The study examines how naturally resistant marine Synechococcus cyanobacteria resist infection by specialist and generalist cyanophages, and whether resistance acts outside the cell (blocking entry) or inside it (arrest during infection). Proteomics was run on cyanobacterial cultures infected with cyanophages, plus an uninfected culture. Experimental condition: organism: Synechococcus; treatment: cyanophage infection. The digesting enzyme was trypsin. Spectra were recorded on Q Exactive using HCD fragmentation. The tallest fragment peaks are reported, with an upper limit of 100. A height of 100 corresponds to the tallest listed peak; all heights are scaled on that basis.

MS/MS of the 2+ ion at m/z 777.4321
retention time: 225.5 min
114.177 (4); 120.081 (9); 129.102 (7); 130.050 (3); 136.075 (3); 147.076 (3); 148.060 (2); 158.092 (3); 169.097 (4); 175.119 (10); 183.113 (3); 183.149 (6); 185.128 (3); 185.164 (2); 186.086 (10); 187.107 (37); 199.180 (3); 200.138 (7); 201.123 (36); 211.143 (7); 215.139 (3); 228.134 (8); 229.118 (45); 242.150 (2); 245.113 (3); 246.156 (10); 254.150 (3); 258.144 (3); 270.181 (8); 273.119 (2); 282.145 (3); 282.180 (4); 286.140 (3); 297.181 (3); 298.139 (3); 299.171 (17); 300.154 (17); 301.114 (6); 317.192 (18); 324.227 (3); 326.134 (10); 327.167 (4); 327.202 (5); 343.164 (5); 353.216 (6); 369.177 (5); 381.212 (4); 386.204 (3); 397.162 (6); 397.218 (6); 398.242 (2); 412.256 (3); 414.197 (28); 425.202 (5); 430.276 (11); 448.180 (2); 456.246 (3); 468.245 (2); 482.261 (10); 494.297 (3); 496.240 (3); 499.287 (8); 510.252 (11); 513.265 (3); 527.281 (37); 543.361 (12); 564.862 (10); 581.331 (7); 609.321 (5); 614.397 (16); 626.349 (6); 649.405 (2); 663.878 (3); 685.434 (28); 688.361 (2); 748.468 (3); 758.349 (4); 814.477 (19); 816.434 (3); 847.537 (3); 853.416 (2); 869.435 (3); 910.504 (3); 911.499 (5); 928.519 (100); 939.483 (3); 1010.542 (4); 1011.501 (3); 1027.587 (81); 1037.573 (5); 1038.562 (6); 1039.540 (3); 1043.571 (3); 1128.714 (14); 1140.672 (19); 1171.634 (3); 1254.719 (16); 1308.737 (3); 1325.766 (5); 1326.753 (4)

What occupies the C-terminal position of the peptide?
Residue: arginine (R).

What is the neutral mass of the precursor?
1552.850 Da = 2 × (m/z − 1.00728).

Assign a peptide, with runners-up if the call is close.
DLANLVNEAALLAAR [0.99]

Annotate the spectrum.
| m/z | ion |
|---|---|
| 158.092 | y1-NH3 |
| 175.119 | y1 |
| 185.128 | internal LA |
| 186.086 | internal AN |
| 200.138 | internal NL-CO |
| 201.123 | a2 |
| 228.134 | internal NL |
| 229.118 | b2 |
| 246.156 | y2 |
| 282.145 | b3-H2O |
| 299.171 | internal LAN |
| 300.154 | b3 |
| 317.192 | y3 |
| 327.202 | internal NLV |
| 343.164 | internal VNE |
| 386.204 | a4 |
| 412.256 | internal LANL |
| 414.197 | b4 |
| 430.276 | y4 |
| 456.246 | y9-NH3^2+ |
| 499.287 | a5 |
| 510.252 | b5-NH3 |
| 527.281 | b5 |
| 543.361 | y5 |
| 609.321 | b6-NH3 |
| 614.397 | y6 |
| 626.349 | b6 |
| 685.434 | y7 |
| 814.477 | y8 |
| 869.435 | b8 |
| 910.504 | y9-H2O |
| 911.499 | y9-NH3 |
| 928.519 | y9 |
| 1011.501 | b10 |
| 1027.587 | y10 |
| 1140.672 | y11 |
| 1254.719 | y12 |

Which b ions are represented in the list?
b2, b3, b4, b5, b6, b8 and b10.

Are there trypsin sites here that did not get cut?
No, none.

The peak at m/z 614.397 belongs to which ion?
At m/z 614.397 the ion is y6, which denotes the last 6 residues (ALLAAR), charge 1+.

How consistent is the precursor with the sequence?
theoretical_mz=777.4359; error=-4.9 ppm.